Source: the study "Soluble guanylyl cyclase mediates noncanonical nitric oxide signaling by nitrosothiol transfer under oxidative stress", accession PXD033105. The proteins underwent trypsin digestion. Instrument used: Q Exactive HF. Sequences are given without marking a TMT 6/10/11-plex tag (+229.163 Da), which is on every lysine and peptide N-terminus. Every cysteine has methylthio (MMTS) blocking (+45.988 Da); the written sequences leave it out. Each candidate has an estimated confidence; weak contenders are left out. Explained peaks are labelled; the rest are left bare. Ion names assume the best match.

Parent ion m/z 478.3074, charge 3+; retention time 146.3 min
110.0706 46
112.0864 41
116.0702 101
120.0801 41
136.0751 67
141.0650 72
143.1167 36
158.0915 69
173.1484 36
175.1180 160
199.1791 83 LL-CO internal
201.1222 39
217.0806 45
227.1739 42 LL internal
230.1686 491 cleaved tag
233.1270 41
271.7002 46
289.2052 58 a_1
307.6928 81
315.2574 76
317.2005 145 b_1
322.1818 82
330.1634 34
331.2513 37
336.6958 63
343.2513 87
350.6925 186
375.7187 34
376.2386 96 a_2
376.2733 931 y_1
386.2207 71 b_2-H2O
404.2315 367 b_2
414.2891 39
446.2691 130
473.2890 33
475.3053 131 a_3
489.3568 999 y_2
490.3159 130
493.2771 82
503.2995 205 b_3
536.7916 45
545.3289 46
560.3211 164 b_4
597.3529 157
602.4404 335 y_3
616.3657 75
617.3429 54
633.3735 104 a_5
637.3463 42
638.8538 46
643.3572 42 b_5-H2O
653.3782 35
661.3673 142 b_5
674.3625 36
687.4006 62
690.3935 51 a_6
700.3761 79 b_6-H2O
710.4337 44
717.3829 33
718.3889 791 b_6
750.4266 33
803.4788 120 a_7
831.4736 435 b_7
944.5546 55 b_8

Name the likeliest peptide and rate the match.
* SSVGTGLLLK (99%)

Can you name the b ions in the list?
b1, b2, b3, b4, b5, b6, b7 and b8.

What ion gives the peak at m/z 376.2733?
You are looking at y_1 at m/z 376.2733, which corresponds to the last residue (K), charge 1+.

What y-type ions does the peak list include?
y1, y2 and y3.

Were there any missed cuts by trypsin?
No site was missed.